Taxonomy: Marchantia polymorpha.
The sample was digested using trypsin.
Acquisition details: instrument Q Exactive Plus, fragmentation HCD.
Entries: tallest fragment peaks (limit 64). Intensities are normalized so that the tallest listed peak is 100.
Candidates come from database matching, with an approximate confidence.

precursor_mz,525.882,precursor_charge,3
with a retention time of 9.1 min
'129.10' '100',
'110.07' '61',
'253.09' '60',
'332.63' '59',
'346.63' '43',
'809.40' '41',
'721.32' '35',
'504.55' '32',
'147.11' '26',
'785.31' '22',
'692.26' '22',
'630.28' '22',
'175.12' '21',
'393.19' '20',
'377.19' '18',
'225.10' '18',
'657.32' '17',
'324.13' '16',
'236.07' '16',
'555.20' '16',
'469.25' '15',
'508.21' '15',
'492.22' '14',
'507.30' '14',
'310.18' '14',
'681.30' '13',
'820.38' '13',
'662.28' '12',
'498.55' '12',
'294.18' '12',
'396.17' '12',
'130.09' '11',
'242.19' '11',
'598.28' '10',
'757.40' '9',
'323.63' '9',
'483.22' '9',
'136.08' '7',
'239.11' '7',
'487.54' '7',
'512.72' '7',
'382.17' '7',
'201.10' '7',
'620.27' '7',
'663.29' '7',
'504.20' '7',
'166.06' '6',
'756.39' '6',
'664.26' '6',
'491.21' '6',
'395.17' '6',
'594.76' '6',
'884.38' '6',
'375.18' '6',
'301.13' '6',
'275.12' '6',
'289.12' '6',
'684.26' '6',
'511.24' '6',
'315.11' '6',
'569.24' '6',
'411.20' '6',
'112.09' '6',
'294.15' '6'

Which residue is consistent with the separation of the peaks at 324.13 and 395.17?
Subtraction gives 71.04, which matches the residue mass of alanine (A) (71.04).

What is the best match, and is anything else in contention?
DHAAC[Carbamidomethyl]HVTDQM[Oxidation]M[Oxidation]K
Probability: 99%
Other contenders: none in contention

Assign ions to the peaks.
ion	m/z
y1	147.11
y2	294.15
y4	569.24
y5	684.26
y6	785.31
y7	884.38
y11^2	662.28
y12^3	487.54
b2	253.09
b3	324.13
b4	395.17
b5	555.20
b6	692.26
b6^2	346.63
b7^2	396.17
b9^2	504.20
y1-18	129.10
y1-17	130.09
y5-64	620.27
y6-64	721.32
y11-64^2	630.28
a2	225.10
a6	664.26
prec-64^3	504.55
imm. H	110.07